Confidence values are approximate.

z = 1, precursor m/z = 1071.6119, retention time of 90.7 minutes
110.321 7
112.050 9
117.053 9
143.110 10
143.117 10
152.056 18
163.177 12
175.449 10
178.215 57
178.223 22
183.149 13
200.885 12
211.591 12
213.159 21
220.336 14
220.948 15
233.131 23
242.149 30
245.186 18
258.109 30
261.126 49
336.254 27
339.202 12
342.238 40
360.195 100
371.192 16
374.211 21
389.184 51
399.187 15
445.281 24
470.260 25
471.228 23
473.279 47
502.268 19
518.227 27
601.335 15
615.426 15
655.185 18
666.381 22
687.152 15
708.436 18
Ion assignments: 360.195: b3 | 389.184: internal M[Oxidation]LQ | 473.279: b4 | 342.238: y3 | 518.227: internal M[Oxidation]LQE | 445.281: a4 | 666.381: b6-CH4SO | 213.159: b2 | 374.211: internal LM[Oxidation]L | 502.268: internal LM[Oxidation]LQ | 245.186: y2 | 371.192: internal LQE | 601.335: b5
First choice: VLM[Oxidation]LQEPLL
Chance of being right: 99%
Modified residues: oxidation on M3; Precursor mass error: +0.1 ppm; Explained intensity: 44%; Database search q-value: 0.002; Species: Homo sapiens; Precursor neutral mass: 1070.605 Da; Residues the ladder does not order: V1-L2

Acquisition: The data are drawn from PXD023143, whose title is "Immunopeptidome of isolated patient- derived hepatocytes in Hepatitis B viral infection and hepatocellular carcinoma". Sampled organism(s): Homo sapiens. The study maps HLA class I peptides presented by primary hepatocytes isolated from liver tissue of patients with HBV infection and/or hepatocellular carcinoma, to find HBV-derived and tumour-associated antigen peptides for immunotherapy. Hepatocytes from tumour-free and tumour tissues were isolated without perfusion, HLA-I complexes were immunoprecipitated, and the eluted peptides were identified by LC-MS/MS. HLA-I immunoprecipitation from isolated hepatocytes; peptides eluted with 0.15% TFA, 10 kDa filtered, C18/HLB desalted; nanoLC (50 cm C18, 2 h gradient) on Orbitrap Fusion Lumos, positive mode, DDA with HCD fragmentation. Experimental condition: extract: HLA-I bound peptides (immunoprecipitation). No protease step here; the peptides were measured undigested. Spectra from Orbitrap Fusion Lumos, fragmentation method HCD.